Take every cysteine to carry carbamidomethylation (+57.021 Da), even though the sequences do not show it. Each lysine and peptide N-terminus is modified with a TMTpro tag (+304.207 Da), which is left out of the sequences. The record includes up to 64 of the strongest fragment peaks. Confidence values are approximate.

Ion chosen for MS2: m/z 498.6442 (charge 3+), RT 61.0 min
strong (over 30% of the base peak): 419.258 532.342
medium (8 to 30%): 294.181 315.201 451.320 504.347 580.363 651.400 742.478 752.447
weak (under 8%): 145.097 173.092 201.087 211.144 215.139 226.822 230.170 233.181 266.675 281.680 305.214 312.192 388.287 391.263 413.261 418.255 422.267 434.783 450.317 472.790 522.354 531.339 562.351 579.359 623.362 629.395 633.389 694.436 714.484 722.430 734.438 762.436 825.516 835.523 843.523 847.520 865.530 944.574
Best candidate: NLPLTAEK (high)
Modified residues: only the fixed ones
Chemical formula: C55[13C]14H118N12[15N]4O19
Theoretical neutral mass: 1492.9110 Da
Precursor error: -0.2 ppm
Cleavages seen: 7 of 7
Protein: Uncharacterized protein (Bd3355, Q6MI24)
Residues: 140-147
Order taken from the database: none
Fragment matches: internal TA-CO (145.097); internal TA (173.092); internal AE (201.087); internal LP (211.144); internal LT (215.139); y(2)-H2O^2 (281.680); internal PLT-H2O (294.181); intact tag (305.214); internal PLT (312.192); a(1) (391.263); b(1) (419.258); y(1) (451.320); y(6)-H2O^2 (472.790); a(2) (504.347); b(2) (532.342); y(2)-H2O (562.351); y(2) (580.363); b(3) (629.395); y(3)-H2O (633.389); y(3) (651.400); a(4) (714.484); y(4)-H2O (734.438); b(4) (742.478); y(4) (752.447); b(5)-H2O (825.516); b(5) (843.523); y(5)-H2O (847.520); y(5) (865.530); y(6)-H2O (944.574)

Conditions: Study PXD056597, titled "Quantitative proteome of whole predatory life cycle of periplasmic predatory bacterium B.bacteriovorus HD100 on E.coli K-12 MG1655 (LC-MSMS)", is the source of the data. Source species: Bdellovibrio bacteriovorus HD100. Experimental condition: strain: HD100 and K-12 MG1655; material: cell pellet; genotype: wild type; medium: Ca/HEPES buffer. Protease: trypsin. Data acquired on Orbitrap Fusion Lumos.